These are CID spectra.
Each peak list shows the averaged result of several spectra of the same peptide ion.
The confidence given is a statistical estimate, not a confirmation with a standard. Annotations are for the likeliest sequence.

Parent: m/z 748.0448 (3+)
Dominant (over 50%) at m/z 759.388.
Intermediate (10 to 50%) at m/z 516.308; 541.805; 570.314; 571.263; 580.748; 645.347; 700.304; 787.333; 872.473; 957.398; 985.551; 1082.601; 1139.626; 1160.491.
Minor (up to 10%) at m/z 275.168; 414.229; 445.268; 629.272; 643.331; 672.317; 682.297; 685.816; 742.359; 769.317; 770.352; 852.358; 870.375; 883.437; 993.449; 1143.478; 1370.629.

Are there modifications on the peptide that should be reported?
Yes, the following: deamidation on N3.

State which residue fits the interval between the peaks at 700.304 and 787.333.
The gap comes to 87.029. The residue that fits is serine (S), residue mass 87.032.

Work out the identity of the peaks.
* 275.168 = y2 +QK
* 445.268 = y4 +AV
* 516.308 = y5 +A
* 645.347 = y6 +E
* 759.388 = y7 +N
* 872.473 = y8 +I
* 985.551 = y9 +L
* 1082.601 = y10 +P
* 541.805 = y10++
* 1139.626 = y11 +G
* 570.314 = y11++
* 571.263 = b6
* 700.304 = b7 +E
* 787.333 = b8 +S
* 1160.491 = b12
* 1370.629 = b14 +PL
* 682.297 = b7-H2O
* 769.317 = b8-H2O
* 870.375 = b9-H2O
* 957.398 = b10-H2O
* 672.317 = a7
* 742.359 = precursor-NH3+++

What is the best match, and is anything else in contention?
1. VGN(+0.98)GLEESTSQGPLINEAAVQK - very strong, 99%

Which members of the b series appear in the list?
b6, b7, b8, b12 and b14.

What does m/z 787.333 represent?
m/z 787.333 = b8; the first 8 residues (VGNGLEES), charge 1+.